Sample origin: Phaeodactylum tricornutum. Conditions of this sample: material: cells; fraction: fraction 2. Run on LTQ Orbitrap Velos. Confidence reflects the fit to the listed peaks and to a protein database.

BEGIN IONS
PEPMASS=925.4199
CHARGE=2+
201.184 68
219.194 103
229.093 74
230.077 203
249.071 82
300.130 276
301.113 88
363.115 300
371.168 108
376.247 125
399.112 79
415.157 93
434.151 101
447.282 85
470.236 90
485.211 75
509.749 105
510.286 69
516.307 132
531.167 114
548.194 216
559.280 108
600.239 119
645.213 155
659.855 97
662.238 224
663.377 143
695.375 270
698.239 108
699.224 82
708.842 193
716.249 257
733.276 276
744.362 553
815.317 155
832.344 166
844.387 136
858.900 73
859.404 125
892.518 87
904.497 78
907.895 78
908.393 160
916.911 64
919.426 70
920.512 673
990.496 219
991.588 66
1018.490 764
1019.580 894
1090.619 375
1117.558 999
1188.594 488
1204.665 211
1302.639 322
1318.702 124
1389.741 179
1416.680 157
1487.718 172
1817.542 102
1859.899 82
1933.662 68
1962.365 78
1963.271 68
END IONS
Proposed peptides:
1) (itraq8)-AAS(ph)FTGVVANNANDD [confident]
Chemical formula: C67[13C]7H117N21[15N]O31P | Backbone bonds with an ion: 10 of 14 | Measured neutral mass: 1848.825 Da | Order taken from the database: S3-G6
Identified fragments: 229.093 (int. NN), 230.077 (int. ND), 249.071 (y(2)), 300.130 (int. ANN), 301.113 (int. AND), 363.115 (y(3)), 371.168 (int. ANNA), 376.247 (b(1)), 415.157 (int. NAND), 434.151 (y(4)), 447.282 (b(2)), 516.307 (b(3)-H3PO4), 531.167 (y(5)-NH3), 548.194 (y(5)), 645.213 (y(6)-NH3), 662.238 (y(6)), 663.377 (b(4)-H3PO4), 716.249 (y(7)-NH3), 733.276 (y(7)), 815.317 (y(8)-NH3), 832.344 (y(8)), 844.387 (b(5)-H2O), 916.911 (precursor-NH3 2+), 919.426 (b(6)), 920.512 (b(7)-H3PO4), 990.496 (a(7)), 1018.490 (b(7)), 1019.580 (b(8)-H3PO4), 1090.619 (b(9)-H3PO4), 1117.558 (b(8)), 1188.594 (b(9)), 1204.665 (b(10)-H3PO4), 1302.639 (b(10)), 1318.702 (b(11)-H3PO4), 1389.741 (b(12)-H3PO4), 1416.680 (b(11)), 1487.718 (b(12))